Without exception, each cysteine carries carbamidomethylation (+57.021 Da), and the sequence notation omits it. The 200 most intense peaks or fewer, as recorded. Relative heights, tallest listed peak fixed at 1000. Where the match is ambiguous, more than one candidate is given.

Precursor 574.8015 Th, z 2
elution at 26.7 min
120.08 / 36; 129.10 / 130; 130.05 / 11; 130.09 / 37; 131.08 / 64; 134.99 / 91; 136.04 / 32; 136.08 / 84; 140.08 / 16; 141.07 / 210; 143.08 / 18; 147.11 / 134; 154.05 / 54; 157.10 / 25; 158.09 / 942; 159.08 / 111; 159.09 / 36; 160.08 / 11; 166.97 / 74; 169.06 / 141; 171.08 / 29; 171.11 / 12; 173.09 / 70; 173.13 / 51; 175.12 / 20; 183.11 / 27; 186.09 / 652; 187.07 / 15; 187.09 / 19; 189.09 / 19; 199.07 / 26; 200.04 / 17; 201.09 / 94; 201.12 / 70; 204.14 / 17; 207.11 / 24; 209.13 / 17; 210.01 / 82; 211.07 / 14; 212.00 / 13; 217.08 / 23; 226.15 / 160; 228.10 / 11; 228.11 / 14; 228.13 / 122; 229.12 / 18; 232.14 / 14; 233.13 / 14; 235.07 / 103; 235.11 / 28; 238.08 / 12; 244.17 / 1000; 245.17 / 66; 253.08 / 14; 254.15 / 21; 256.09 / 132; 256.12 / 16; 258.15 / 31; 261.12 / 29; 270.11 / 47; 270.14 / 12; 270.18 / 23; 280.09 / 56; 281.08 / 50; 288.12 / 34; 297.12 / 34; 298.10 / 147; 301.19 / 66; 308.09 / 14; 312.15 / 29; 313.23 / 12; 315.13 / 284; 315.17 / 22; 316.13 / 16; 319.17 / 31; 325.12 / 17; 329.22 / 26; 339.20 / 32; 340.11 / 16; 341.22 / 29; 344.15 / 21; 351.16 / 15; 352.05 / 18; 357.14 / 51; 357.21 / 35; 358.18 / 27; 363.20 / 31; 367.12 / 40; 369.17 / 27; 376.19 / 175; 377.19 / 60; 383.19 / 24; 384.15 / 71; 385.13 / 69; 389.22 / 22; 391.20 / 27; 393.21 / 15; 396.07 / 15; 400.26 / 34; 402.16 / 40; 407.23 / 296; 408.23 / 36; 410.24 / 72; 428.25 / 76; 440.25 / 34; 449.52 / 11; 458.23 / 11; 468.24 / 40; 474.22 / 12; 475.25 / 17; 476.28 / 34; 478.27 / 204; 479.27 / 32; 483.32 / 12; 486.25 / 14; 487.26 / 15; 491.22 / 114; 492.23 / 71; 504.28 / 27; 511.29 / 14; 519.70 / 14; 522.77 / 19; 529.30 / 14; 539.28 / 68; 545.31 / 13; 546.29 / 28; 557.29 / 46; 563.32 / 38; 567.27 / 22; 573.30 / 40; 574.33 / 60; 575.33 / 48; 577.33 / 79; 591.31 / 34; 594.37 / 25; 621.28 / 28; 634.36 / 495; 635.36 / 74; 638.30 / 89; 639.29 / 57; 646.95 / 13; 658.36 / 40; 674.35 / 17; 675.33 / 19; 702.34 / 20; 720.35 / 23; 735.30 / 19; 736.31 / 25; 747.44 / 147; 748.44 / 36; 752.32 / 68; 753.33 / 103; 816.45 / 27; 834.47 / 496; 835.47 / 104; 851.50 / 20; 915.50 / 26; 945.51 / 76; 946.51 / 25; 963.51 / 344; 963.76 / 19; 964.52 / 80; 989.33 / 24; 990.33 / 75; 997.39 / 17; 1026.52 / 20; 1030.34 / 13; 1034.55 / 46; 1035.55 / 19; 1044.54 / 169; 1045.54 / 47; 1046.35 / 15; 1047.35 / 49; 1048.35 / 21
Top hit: NAESLGVAYPK [high]
Chemical formula: C51H81N13O17 | Theoretical neutral mass: 1147.5873 Da | Matched intensity: 63% | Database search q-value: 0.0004 | Residues the ladder does not order: none
Ions assigned:
129.10 → y1-18
130.09 → y1-17
136.08 → immonium Y
147.11 → y1
157.10 → int(GV)
158.09 → a2
159.09 → a2+i
169.06 → b2-17
171.11 → int(LG)
173.09 → int(AE-28)
173.13 → int(SL-28)
183.11 → int(SL-18)
186.09 → b2
187.09 → b2+i
189.09 → int(ES-28)
199.07 → int(ES-18)
201.09 → int(AE)
201.12 → int(SL)
207.11 → int(AY-28)
217.08 → int(ES)
226.15 → y2-18
228.13 → int(GVA)
233.13 → int(YP-28)
235.11 → int(AY)
244.17 → y2
245.17 → y2+i
258.15 → int(SLG)
261.12 → int(YP)
270.11 → int(AES-18)
270.18 → int(LGV)
288.12 → int(AES)
297.12 → b3-18
298.10 → b3-17
315.13 → b3
316.13 → b3+i
357.21 → int(SLGV)
384.15 → b4-18
385.13 → b4-17
389.22 → y3-18
391.20 → int(GVAY)
402.16 → b4
407.23 → y3
408.23 → y3+i
478.27 → y4
479.27 → y4+i
577.33 → y5
634.36 → y6
635.36 → y6+i
747.44 → y7
748.44 → y7+i
834.47 → y8
835.47 → y8+i
945.51 → y9-18
946.51 → y9-18+i
963.51 → y9
964.52 → y9+i
1034.55 → y10

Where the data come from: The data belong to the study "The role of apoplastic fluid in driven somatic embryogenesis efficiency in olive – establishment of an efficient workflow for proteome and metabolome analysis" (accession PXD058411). Biological source: Olea europaea subsp. europaea. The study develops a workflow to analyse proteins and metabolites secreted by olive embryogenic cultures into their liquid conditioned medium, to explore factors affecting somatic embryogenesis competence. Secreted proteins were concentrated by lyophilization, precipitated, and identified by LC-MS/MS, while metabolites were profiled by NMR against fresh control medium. Conditions of this sample: strain: cultivar Galega vulgar, embryogenic line; material: conditioned culture medium (secretome). Digest: trypsin. MS/MS acquired on Orbitrap Exploris 240.